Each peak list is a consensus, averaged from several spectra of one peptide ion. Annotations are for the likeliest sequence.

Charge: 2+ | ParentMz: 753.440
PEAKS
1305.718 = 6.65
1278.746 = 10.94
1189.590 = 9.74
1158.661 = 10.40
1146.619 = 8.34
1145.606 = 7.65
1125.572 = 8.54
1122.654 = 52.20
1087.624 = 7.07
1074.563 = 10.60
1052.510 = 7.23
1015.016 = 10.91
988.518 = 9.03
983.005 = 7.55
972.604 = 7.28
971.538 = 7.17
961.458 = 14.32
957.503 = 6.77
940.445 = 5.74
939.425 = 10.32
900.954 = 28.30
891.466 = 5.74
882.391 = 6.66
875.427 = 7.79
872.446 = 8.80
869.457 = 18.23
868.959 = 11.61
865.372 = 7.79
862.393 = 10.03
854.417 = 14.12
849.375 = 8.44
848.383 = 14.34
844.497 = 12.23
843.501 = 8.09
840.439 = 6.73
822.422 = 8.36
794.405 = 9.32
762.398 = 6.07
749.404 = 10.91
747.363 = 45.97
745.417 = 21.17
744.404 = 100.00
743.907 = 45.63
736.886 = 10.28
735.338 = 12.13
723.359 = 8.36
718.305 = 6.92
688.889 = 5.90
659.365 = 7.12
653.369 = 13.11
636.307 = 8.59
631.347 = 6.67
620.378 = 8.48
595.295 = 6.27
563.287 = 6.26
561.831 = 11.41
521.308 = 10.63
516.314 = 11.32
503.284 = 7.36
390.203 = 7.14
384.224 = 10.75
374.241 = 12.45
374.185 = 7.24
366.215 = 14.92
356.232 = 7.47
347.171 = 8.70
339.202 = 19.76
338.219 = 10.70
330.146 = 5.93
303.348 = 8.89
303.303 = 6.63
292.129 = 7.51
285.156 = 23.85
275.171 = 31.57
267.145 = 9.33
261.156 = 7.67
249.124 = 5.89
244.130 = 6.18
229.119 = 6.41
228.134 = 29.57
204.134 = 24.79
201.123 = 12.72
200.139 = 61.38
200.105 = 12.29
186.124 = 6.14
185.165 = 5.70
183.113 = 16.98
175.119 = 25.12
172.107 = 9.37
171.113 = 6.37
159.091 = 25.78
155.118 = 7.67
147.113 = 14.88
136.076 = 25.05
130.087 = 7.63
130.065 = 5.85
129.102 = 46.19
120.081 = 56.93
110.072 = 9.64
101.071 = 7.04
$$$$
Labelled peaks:
200.139 a2
120.081 Imm-F
1122.654 y9
129.102 y1-H2O
228.134 b2
136.076 Imm-Y
285.156 b3
366.215 b4-H2O
147.113 y1
374.241 y3
561.831 y9++
1278.746 y11
384.224 b4
521.308 y4
267.145 b3-H2O
620.378 y5
261.156 y2
130.087 y1-NH3
356.232 y3-H2O
503.284 int(PYII[+15.9949])
101.071 a1
244.130 y2-NH3
Likeliest peptide: QVGVPYII[+15.9949]VFLNK
Confidence: almost certain, 99%
Matched intensity: 31%; Cleavages seen: 8 of 12

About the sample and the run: Sample: Escherichia coli. The technique used to fragment the peptides was HCD.